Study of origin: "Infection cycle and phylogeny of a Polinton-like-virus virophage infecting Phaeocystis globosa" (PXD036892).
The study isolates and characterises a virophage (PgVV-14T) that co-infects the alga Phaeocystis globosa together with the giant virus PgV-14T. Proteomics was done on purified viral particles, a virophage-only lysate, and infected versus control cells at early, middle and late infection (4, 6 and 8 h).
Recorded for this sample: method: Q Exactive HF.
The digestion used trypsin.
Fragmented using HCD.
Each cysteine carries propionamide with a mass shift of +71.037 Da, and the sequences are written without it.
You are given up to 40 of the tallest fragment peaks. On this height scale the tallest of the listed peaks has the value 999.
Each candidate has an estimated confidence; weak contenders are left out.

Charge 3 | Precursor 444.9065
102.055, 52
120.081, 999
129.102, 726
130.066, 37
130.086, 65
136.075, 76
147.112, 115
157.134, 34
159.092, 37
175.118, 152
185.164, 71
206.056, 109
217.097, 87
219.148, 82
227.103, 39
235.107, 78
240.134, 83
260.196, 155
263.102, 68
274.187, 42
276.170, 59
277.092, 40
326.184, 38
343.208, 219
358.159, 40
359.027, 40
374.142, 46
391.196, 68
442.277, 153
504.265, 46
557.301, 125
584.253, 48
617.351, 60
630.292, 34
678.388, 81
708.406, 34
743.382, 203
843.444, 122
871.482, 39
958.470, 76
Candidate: VFKDPEIEDLK 99%
Modifications: none
Chemical formula: C61H97N13O20
Source protein: PCI domain-containing protein (PANT1444_LOCUS13796, A0A7S0EX62)
Residues: 238-248
Measured neutral mass: 1331.698 Da
Residues the ladder does not order: V1-D4, P5-E6, E8-D9
Peak annotations: 102.055 -> E immonium, 120.081 -> F immonium, 129.102 -> y1-H2O, 130.086 -> y1-NH3, 147.112 -> y1, 219.148 -> a2, 260.196 -> y2, 358.159 -> IED internal, 391.196 -> FKD internal, 504.265 -> y4, 584.253 -> PEIED internal, 617.351 -> y5, 843.444 -> y7